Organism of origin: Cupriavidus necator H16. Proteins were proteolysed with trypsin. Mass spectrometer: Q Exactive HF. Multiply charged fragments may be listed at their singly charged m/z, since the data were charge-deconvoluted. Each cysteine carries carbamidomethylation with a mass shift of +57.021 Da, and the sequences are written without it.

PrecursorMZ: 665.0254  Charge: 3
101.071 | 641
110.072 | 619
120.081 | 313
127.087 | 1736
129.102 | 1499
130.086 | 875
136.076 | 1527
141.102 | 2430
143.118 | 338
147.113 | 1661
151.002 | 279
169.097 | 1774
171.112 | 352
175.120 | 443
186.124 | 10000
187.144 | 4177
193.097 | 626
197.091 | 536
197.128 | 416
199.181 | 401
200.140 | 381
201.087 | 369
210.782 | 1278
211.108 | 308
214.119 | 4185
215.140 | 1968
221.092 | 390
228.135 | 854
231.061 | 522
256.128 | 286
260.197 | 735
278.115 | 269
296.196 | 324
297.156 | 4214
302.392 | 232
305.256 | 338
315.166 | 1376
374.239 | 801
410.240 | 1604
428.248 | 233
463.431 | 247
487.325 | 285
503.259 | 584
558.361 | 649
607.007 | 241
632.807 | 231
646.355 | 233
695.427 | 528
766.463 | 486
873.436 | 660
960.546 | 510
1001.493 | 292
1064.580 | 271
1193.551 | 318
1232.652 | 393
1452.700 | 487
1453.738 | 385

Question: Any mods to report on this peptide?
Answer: No modification to report.

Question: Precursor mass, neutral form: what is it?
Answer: It comes to 1992.054 Da, via (m/z − 1.00728) × 3.

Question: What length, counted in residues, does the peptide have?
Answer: It contains 19 residues.

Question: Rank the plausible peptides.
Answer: NVTIIGYGSQGHAHALNLK - 0.99

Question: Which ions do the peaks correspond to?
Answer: imm Q (101.071); imm H (110.072); y1-18 (129.102); y1-17 (130.086); imm Y (136.076); internal IG-28 (143.118); y1 (147.113); internal IG (171.112); a2 (186.124); internal TI-28 (187.144); internal GY-28 (193.097); b2-17 (197.091); internal TI-18 (197.128); internal LN-28 (200.140); b2 (214.119); internal TI (215.140); internal GY (221.092); internal LN (228.135); y2 (260.197); internal GYG (278.115); b3-18 (297.156); b3 (315.166); y3 (374.239); b4-18 (410.240); b4 (428.248); y4 (487.325); y5 (558.361); y6 (695.427); y7 (766.463); y9 (960.546); y12 (1232.652)

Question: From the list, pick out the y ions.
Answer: y1, y2, y3, y4, y5, y6, y7, y9 and y12.

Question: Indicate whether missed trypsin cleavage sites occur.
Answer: Missed cleavages: none.

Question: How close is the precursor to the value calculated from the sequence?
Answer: Calculated m/z 665.0253 implies an error of +0.1 ppm.

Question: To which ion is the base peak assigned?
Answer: m/z 186.124 is assigned as a2, that is, the first 2 residues (NV), charge 1+, minus CO.